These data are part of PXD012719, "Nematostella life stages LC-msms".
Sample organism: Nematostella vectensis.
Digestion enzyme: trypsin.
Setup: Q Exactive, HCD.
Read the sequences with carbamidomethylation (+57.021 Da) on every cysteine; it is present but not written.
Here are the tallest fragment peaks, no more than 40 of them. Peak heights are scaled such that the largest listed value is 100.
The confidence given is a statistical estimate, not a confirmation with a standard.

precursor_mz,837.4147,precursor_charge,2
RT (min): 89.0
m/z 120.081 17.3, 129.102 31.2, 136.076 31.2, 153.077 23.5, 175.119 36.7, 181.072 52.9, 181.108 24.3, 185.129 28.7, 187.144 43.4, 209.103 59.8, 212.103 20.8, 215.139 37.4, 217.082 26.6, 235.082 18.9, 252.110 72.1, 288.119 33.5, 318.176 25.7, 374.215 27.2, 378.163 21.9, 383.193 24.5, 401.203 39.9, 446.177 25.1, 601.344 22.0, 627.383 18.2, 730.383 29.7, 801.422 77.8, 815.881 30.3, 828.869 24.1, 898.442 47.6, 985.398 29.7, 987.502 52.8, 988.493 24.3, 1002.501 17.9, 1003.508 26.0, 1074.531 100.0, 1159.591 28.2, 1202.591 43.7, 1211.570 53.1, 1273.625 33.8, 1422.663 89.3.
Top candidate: LASEAQSWAENLAQR 99%
Elemental formula: C71H112N22O25; Error: -1.2 ppm; Share of listed intensity explained: 37%; Bonds covered: 10 of 14; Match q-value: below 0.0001; Residues whose order the peaks leave open: L1-A2, S3-E4, N11-L12, A13-Q14
Ions assigned:
ion	m/z
y1	175.119
b2	185.129
internal-ASE	288.119
y3	374.215
b4-H2O	383.193
b4	401.203
y5	601.344
y6	730.383
y7	801.422
y8	987.502
y9	1074.531
y10	1202.591
y11	1273.625